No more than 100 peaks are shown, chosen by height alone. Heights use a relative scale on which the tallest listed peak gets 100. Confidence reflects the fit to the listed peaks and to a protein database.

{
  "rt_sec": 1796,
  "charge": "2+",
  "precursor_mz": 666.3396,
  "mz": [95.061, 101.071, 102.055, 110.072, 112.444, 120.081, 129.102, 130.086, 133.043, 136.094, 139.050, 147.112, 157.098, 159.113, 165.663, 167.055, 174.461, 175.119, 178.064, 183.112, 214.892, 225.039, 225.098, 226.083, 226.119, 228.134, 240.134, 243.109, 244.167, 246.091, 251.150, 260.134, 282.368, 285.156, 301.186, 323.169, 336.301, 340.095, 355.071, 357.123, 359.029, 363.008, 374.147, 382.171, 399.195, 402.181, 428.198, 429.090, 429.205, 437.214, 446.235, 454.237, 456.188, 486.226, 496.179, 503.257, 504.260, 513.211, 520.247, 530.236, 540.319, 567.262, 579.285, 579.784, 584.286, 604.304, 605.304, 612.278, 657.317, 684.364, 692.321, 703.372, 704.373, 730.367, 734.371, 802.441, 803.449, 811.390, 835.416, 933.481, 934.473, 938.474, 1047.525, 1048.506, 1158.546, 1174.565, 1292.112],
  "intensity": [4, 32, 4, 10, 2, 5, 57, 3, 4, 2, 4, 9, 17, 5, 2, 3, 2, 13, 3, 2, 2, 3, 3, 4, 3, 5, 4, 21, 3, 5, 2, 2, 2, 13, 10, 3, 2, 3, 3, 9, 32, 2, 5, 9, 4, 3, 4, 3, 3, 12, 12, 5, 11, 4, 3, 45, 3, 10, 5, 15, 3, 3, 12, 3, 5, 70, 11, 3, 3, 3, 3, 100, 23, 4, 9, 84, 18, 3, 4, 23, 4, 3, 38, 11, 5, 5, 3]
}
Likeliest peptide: GVQNMVVTGPSSR [0.99]
Mods: none; Elemental formula: C54H94N18O19S; Mass error: -1.3 ppm; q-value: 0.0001; Protein: Transmembrane protein (TGGT1_220890, A0A125YXQ8); Neutral mass: 1330.665 Da
Annotation:
* 703.372 = y7
* 802.441 = y8
* 604.304 = y6
* 129.102 = a2
* 503.257 = y5
* 1047.525 = y10
* 101.071 = imm(Q)
* 704.373 = y7 M+1
* 933.481 = y9
* 243.109 = int(QN)
* 803.449 = y8 M+1
* 157.098 = b2
* 530.236 = b5
* 285.156 = b3
* 175.119 = y1
* 446.235 = y4
* 579.285 = y11-18^2+
* 605.304 = y6 M+1
* 513.211 = b5-17
* 382.171 = b4-17
* 374.147 = int(QNM)
* 228.134 = int(VQ)
* 246.091 = int(NM)
* 1158.546 = y11-17
* 399.195 = b4
* 486.226 = y5-17
* 612.278 = b6-17
* 504.260 = y5 M+1
* 579.784 = y11-18^2+ M+1

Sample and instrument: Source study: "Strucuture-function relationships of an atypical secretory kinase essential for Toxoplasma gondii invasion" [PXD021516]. Sample: Toxoplasma gondii GT1. Toxoplasma gondii tachyzoites with the rhoptry kinase RON13 knocked down were compared with parental parasites. RON4 was immunoprecipitated and analysed by mass spectrometry to study the RON complex. The study aims to show how RON13 affects phosphorylation and invasion. The peptides come from proteins digested with trypsin. The instrument was Q Exactive Plus.